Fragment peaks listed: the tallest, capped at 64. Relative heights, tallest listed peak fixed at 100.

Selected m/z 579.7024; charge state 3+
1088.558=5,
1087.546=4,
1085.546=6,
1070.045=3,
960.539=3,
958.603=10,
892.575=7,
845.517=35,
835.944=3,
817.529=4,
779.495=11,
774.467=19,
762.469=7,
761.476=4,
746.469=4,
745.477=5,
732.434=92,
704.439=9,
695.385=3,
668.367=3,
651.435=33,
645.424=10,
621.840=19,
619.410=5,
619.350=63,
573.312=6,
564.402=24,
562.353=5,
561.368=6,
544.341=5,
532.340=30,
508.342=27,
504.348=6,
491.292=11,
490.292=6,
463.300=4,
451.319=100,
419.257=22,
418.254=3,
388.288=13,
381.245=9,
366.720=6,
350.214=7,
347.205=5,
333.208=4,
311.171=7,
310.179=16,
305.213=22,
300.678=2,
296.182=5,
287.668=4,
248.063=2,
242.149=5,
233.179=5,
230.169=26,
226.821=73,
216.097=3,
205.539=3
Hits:
* [TMTpro]-WQLILQSLK[TMTpro] | 99%
Modifications: a TMTpro tag on the N-terminus and a TMTpro tag on K9
Theoretical neutral mass: 1736.0846 Da
Error: +0.5 ppm
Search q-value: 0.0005
Peak annotations: y1 451.319 | b3 732.434 | b2 619.350 | b4 845.517 | y3 651.435 | y2 564.402 | whole tag 305.213 | b1 491.292 | y4 779.495 | b5 958.603 | a3 704.439 | y4-H2O++ 381.245 | y4-NH3 762.469 | y5 892.575 | internal QL 242.149 | a1 463.300 | y4-H2O 761.476 | internal QS 216.097

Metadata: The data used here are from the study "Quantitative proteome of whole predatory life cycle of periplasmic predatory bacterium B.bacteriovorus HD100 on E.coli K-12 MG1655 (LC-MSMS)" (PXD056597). The sample was taken from Bdellovibrio bacteriovorus HD100. Enzyme used for proteolysis: trypsin. Acquisition was done on Orbitrap Fusion Lumos.